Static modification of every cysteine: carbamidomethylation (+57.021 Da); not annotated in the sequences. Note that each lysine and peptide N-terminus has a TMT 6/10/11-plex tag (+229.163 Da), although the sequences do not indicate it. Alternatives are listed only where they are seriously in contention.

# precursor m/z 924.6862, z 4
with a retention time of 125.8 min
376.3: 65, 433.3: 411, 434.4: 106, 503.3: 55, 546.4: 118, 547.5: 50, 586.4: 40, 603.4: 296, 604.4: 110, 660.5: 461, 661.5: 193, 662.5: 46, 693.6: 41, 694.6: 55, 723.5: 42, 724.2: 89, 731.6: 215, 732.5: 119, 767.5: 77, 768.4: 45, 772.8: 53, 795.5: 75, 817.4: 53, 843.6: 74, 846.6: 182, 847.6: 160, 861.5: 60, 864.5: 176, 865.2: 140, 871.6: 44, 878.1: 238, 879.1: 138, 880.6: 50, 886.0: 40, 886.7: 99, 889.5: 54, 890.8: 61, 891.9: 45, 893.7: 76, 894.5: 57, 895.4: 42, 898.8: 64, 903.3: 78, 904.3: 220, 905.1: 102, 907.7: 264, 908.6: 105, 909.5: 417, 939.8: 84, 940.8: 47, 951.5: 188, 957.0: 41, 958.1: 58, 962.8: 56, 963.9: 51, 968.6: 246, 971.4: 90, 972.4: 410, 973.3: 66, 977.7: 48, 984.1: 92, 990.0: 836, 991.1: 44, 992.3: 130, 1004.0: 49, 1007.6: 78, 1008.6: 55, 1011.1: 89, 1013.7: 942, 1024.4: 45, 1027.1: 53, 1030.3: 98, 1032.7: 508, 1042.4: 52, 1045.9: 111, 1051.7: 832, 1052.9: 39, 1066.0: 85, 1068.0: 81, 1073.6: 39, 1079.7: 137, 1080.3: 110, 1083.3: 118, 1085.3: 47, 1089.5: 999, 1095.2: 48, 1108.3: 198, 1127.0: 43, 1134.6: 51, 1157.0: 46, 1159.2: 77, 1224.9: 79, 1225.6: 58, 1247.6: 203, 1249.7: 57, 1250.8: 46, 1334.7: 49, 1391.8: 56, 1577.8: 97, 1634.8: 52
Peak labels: {"376.3": "y(1)", "433.3": "y(2)", "546.4": "y(3)", "603.4": "y(4)", "660.5": "y(5)", "731.6": "y(6)", "846.6": "y(7)", "977.7": "y(8)", "878.1": "y(14)²⁺", "503.3": "b(3)", "795.5": "b(5)", "909.5": "b(6)", "1249.7": "b(9)", "971.4": "b(15)²⁺", "864.5": "b(20)³⁺", "1011.1": "b(16)-H2O²⁺ or y(25)³⁺", "434.4": "y(2) iso1", "547.5": "y(3) iso1", "604.4": "y(4) iso1", "661.5": "y(5) iso1", "732.5": "y(6) iso1", "1250.8": "b(9) iso1"}
Candidate peptides:
1. GTDYENVQIHM[+15.9949]GTIHPEFCDEMDAGGLGK: 0.90
2. GTDYENVQIHMGTIHPEFCDEM[+15.9949]DAGGLGK: 0.05
Chemical formula: C152[13C]8H245N39[15N]2O53S3
Theoretical neutral mass: 3694.7108 Da
Matched intensity: 26%
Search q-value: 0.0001
Protein: Chromosome alignment-maintaining phosphoprotein 1 (CHAMP1, Q96JM3)
Precursor neutral mass: 3694.716 Da

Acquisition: Organism: Homo sapiens. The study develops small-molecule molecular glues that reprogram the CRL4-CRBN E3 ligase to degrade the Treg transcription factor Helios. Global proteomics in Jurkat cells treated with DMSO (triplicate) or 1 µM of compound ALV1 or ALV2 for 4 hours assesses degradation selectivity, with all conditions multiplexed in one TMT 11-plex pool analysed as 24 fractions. Sample details: run type: fraction series; strain: Jurkat; material: cells; health: T-cell acute lymphoblastic leukemia cell line; time: 4 hours; tmt channels: vehicle (DMSO) x3, ALV1 1 µM, ALV2 1 µM; fraction: 19. Peptides were produced with trypsin as the protease. Peptides were fragmented with CID and the spectra were recorded on Orbitrap Fusion Lumos. Fragment masses are of low resolution, good to about 0.5 m/z.